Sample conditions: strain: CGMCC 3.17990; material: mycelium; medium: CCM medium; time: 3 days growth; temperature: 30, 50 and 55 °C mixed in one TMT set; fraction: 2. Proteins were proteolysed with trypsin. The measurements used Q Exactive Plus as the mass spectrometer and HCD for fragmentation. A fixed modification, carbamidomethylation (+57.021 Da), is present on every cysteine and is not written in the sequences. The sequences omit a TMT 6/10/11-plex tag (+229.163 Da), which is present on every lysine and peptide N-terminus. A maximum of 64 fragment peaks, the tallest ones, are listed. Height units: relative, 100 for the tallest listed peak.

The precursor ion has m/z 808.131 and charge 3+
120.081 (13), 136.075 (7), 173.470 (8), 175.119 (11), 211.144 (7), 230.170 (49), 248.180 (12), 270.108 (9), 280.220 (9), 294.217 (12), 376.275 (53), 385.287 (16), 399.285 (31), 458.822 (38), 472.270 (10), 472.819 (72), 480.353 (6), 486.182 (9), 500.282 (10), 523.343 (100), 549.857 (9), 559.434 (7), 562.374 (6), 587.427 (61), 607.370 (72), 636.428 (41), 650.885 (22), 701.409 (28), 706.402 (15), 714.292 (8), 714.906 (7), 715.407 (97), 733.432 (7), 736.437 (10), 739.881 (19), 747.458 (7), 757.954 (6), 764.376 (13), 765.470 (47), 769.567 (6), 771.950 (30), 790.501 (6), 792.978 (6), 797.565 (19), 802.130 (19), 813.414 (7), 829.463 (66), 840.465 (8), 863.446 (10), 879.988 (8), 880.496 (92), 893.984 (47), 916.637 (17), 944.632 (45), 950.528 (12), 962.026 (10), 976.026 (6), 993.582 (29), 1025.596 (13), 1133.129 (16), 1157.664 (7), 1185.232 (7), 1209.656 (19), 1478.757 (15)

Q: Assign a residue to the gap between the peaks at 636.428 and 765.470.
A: Gap of 129.042 observed, consistent with residue mass 129.043 for glutamate (E).

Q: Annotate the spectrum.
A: y1 at 376.275 | y2 at 523.343 | y3 at 636.428 | y4 at 765.470 | y5 at 880.496 | y6 at 993.582 | y8 at 1209.656 | y11 at 1478.757 | y11++ at 739.881 | y12++ at 813.414 | b1 at 587.427 | b1++ at 294.217 | b3 at 797.565 | b3++ at 399.285 | b4 at 944.632 | b4++ at 472.819 | b6++ at 549.857 | b7++ at 607.370 | b8++ at 650.885 | b9++ at 715.407 | b10++ at 771.950 | b11++ at 829.463 | b12++ at 893.984 | b13++ at 950.528 | y4-H2O at 747.458 | b9-H2O++ at 706.402 | a1 at 559.434 | a3 at 769.567 | a4 at 916.637 | prec-H2O+++ at 802.130 | int(PL) at 211.144 | int(PGD) at 270.108 | int(PGDSE) at 486.182 | F immonium at 120.081 | whole tag at 230.170

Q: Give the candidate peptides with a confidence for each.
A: KPLFPGDSEIDEIFK
ID confidence: almost certain
Lower-ranked matches: none in contention

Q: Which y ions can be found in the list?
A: y1, y2, y3, y4, y5, y6, y8, y11 and y12.

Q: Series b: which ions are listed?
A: b1, b3, b4, b6, b7, b8, b9, b10, b11, b12 and b13.